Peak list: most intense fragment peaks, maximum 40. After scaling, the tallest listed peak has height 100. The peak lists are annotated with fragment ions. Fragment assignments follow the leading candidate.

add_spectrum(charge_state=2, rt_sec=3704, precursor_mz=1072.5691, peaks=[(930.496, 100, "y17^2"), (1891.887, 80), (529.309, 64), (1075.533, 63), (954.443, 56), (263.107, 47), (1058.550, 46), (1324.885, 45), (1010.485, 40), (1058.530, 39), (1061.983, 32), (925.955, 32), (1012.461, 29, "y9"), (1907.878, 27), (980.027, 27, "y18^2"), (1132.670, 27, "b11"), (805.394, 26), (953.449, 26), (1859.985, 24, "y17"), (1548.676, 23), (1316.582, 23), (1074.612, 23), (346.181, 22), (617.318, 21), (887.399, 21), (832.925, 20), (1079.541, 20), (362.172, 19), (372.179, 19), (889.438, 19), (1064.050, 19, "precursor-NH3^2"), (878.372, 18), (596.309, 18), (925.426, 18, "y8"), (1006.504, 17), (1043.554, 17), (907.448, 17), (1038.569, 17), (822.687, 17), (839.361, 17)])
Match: GQVPTPVLQIVSYGSEISNR
Assignment confidence: low, 60%

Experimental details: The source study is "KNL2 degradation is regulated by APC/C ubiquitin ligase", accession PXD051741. The sample comes from Arabidopsis thaliana. Sample details: extract: IgG bead affinity purification, in-gel tryptic digest. Protein digestion was performed with trypsin. Analysis was carried out on maXis.